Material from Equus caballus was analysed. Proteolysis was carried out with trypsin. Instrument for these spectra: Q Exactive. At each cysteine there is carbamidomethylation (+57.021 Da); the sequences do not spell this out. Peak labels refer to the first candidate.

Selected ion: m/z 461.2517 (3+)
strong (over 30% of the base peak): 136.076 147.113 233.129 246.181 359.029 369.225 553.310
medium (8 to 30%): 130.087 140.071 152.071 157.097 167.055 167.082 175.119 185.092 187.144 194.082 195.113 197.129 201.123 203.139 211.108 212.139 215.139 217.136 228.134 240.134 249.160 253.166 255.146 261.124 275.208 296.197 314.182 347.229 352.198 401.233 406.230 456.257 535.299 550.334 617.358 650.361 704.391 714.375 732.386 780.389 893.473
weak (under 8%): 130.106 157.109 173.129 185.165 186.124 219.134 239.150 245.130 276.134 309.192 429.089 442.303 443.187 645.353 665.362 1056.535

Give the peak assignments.
157.109 [y1-H2O] | 175.119 [y1] | 217.136 [a2] | 245.130 [b2] | 255.146 [y2-NH3] | 352.198 [y3-NH3] | 369.225 [y3] | 401.233 [b3] | 456.257 [y4] | 535.299 [y5-H2O] | 553.310 [y5] | 617.358 [a5] | 645.353 [b5] | 650.361 [y6] | 704.391 [a6] | 714.375 [b6-H2O] | 732.386 [b6]

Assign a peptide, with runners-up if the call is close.
MLRPFSPPSPPR
ID confidence: 0.99

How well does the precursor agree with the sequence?
The calculated value is m/z 461.2518, and the resulting error is -0.3 ppm.